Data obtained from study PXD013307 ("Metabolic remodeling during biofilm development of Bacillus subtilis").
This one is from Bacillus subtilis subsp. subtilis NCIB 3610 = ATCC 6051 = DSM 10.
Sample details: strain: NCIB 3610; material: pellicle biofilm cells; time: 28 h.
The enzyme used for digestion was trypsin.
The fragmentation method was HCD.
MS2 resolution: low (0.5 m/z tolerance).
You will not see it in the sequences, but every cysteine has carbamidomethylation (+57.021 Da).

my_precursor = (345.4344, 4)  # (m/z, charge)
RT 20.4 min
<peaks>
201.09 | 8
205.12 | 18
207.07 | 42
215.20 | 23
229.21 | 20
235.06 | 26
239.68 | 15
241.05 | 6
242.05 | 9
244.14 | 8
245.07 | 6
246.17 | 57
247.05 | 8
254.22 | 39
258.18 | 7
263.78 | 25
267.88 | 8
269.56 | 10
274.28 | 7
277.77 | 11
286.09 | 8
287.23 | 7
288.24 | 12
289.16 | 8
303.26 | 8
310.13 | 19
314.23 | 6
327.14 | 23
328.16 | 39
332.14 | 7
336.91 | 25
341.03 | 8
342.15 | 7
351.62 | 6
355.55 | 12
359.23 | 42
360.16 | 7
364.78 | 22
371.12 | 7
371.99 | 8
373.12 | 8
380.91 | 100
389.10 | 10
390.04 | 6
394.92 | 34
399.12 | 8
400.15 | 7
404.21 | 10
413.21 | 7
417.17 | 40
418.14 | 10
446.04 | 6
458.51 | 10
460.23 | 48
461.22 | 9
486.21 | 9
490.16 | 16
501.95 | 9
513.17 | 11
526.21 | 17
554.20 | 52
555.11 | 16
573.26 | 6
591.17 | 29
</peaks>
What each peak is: y(2) = 246.17, b(4) = 554.20, y(4) = 460.23, y(3) = 359.23, b(3) = 417.17, b(2) = 254.22, b(6)++ = 394.92, y(6)++ = 364.78, b(4) iso1 = 555.11, b(4)++ = 277.77, b(3) iso1 = 418.14, y(4) iso1 = 461.22, b(3)-H2O = 399.12, y(3) iso1 = 360.16, y(7)++ = 413.21, y(5)-H2O = 573.26
First choice: RPYHPHMTLAR (99%)
Theoretical neutral mass: 1377.7088 Da; Intensity explained: 37%; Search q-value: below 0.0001; Protein: RNA 2',3'-cyclic phosphodiesterase (ytlP, O34570); Residues: 125-135; Residues whose order the peaks leave open: R1-P2, A10-R11